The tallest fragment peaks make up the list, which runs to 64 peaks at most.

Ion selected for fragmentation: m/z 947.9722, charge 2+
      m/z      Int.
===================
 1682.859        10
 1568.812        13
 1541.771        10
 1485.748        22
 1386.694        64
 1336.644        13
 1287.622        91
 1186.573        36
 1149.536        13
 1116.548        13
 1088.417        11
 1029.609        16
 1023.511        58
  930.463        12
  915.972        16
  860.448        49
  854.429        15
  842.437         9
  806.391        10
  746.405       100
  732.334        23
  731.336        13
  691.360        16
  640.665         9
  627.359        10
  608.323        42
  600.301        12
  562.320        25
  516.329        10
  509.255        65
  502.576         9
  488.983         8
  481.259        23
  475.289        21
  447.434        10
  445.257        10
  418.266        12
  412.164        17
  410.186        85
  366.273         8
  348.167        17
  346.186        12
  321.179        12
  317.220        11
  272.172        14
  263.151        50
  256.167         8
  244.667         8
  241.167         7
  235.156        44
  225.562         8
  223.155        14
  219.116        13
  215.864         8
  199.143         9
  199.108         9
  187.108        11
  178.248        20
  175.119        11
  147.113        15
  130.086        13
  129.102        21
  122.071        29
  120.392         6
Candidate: [+27.9949]-HIMVVTYYNPSSGTGIK
Estimated confidence: 90%
PTMs: formylation on the N-terminus; Molecular formula: C85H131N21O26S; Precursor mass error: +0.2 ppm; Bond coverage: 12 of 16; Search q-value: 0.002; Precursor neutral mass: 1893.930 Da
What each peak is: 129.10 is y1-18 | 130.09 is y1-17 | 147.11 is y1 | 199.14 is int VV | 317.22 is y3 | 410.19 is b3 | 418.27 is y4 | 475.29 is y5 | 481.26 is a4 | 509.26 is b4 | 562.32 is y6 | 608.32 is b5 | 691.36 is b6-18 | 746.41 is y8 | 842.44 is y9-18 | 854.43 is b7-18 | 860.45 is y9 | 1023.51 is y10 | 1149.54 is b9 | 1186.57 is y11 | 1287.62 is y12 | 1386.69 is y13 | 1485.75 is y14

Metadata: In terms of species, the sample is from Prevotella intermedia ATCC 25611 = DSM 20706. Sample details: strain: ATCC 25611. The protease used was trypsin. For these measurements the instrument was Orbitrap Fusion Lumos.